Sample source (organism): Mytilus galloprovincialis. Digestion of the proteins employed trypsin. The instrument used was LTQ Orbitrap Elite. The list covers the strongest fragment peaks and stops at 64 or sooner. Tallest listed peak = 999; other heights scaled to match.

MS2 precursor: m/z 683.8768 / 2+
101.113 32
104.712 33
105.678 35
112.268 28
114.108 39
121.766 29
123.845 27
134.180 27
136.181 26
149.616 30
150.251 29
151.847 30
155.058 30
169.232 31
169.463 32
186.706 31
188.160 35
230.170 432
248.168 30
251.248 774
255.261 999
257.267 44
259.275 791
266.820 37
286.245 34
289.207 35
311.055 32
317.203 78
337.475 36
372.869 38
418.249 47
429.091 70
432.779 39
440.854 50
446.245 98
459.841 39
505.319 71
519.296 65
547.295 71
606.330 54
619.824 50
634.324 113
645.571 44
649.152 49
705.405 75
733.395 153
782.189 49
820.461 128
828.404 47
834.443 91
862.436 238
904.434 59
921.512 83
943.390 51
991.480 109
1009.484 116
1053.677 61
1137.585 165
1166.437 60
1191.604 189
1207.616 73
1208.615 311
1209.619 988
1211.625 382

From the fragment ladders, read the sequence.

The precursor is at m/z 683.8768, its charge is 2+, and its neutral mass is 1365.739 Da.

Starting from water plus a proton (19.018), the y series reads from the C-terminus:
y2 505.319: +486.301 = perhaps E + K(+229.16) (order unknown)
y? 820.461: +315.142 = an unassigned stretch
y? 921.512: +101.051 = T
Step from the final y ion to the whole peptide (MH+): 445.23 = perhaps D + T, or E + S, after taking off the terminal +229.16 (order unknown)

Reading from the N-terminal end, the b series starts at a proton (1.007):
b1 317.203: +316.196 = S with the terminal +229.16
b2 446.245: +129.042 = E
b3 547.295: +101.050 = T
b4 634.324: +87.029 = S
b5 733.395: +99.071 = V
b6 862.436: +129.041 = E
b7 991.480: +129.044 = E
Gap between the last b ion and the whole peptide (MH+, less water): 357.26 = K(+229.16)

So the match is (tmt)-SETSVEEK(tmt), and its mass works out to 1365.739 Da.

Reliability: 0.99
Peak identities: 230.170 [whole tag], 289.207 [a1], 317.203 [b1], 418.249 [a2], 446.245 [b2], 505.319 [y2], 519.296 [a3], 547.295 [b3], 606.330 [a4], 634.324 [b4], 733.395 [b5], 820.461 [y5], 834.443 [a6], 862.436 [b6], 921.512 [y6], 991.480 [b7]